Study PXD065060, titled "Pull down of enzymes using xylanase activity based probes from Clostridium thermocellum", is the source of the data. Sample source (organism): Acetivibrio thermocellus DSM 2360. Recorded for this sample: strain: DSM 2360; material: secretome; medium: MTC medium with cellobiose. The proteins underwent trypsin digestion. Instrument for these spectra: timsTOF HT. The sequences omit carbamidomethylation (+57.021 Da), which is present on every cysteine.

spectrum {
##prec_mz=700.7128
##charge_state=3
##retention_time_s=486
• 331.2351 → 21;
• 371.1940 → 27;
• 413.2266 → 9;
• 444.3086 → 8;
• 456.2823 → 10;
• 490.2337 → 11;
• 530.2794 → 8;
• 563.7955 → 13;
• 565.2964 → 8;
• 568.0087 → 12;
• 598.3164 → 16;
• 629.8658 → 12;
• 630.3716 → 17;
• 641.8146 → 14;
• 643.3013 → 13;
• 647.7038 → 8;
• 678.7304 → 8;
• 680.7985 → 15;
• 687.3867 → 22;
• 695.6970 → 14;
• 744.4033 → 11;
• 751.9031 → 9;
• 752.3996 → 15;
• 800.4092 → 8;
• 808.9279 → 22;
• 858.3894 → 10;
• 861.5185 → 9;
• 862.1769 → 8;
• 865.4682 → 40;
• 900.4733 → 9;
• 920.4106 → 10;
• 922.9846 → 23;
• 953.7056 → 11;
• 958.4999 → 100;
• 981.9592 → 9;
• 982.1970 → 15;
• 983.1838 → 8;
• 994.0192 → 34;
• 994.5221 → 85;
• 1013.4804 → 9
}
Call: IAADLNEDGKVNSTDLLALK
Posterior probability: 0.99
Monoisotopic mass: 2099.1110 Da | Precursor mass error: +2.6 ppm | Bond coverage: 10 of 19 | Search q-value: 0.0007 | Protein: Beta-xylanase (Cthe_1838, A3DGI0)
Annotation:
- y3+, 331.24
- b4+, 371.19
- b11++, 563.80
- b6+, 598.32
- y12++, 629.87
- y12++ isotope, 630.37
- y13++, 687.39
- y14++, 751.90
- y14++ isotope, 752.40
- y15-NH3++, 800.41
- y15++, 808.93
- y16++, 865.47
- y17++, 922.98
- y18++, 958.50
- y19++, 994.02